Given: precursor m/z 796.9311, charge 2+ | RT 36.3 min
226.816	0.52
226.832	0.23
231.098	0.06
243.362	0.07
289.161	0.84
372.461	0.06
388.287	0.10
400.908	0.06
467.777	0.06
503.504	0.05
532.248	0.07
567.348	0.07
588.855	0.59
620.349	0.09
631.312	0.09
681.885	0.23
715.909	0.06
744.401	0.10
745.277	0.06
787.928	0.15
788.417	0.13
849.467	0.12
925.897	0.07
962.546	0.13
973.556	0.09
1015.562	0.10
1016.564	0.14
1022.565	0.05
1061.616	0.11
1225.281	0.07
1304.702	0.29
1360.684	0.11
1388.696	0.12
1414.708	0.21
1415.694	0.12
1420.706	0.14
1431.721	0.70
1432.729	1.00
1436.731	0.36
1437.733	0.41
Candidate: TEADK(tmtpro)LVQDNR
Confidence: 0.99
Mods: a TMTpro tag on K5
Share of listed intensity explained: 36%
Bonds covered: 6 of 10
Species: Bdellovibrio bacteriovorus
Order not fixed by the main ion series: T1-E2, A3-D4, Q8-D9, N10-R11
Labelled peaks:
y2	289.161
y4	532.248
y5	631.312
y6	744.401
y7 2+	588.855
y9 2+	681.885
b2	231.098
b5	849.467
b6	962.546
b7	1061.616
b9	1304.702
precursor-H2O 2+	787.928
precursor-NH3 2+	788.417

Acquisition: Cleaved with trypsin. Analysis was carried out on Orbitrap Fusion Lumos.